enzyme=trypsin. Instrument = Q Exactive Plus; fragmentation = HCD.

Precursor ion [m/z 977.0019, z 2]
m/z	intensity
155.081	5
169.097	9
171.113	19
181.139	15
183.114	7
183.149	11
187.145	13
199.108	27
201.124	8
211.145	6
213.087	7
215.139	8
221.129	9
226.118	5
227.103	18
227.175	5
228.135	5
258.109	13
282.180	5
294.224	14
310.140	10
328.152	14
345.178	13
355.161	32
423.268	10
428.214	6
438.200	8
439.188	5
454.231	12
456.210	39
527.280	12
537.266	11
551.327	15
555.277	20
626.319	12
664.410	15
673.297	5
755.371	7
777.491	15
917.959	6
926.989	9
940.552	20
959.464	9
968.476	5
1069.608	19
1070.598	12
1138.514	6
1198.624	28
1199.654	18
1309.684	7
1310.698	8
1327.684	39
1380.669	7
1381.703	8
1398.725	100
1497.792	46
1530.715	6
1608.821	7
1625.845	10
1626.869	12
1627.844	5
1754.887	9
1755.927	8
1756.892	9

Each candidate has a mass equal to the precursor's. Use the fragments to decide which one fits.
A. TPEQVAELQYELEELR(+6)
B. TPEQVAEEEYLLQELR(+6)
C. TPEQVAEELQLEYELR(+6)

The peptide is TPEQVAEEEYLLQELR(+6) (B). Matched b and y ion counts: 16 for A, 21 for B and 17 for C.

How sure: firm, 99%
Fragment matches: 181.139 y1, 294.224 y2, 423.268 y3, 551.327 y4, 664.410 y5, 777.491 y6, 940.552 y7, 1069.608 y8, 1198.624 y9, 1327.684 y10, 1398.725 y11, 1497.792 y12, 1625.845 y13, 1754.887 y14, 199.108 b2, 328.152 b3, 456.210 b4, 555.277 b5, 626.319 b6, 755.371 b7, 1530.715 b13, 1309.684 y10-18, 1381.703 y11-17, 1608.821 y13-17, 917.959 y15-17^2+, 310.140 b3-18, 438.200 b4-18, 439.188 b4-17, 537.266 b5-18, 171.113 a2, 428.214 a4, 527.280 a5, 968.476 prec-17^2+, 227.103 int(PE), 227.175 int(LL), 228.135 int(QV), 258.109 int(EQ), 355.161 int(PEQ), 454.231 int(PEQV), 1310.698 y10-18 iso1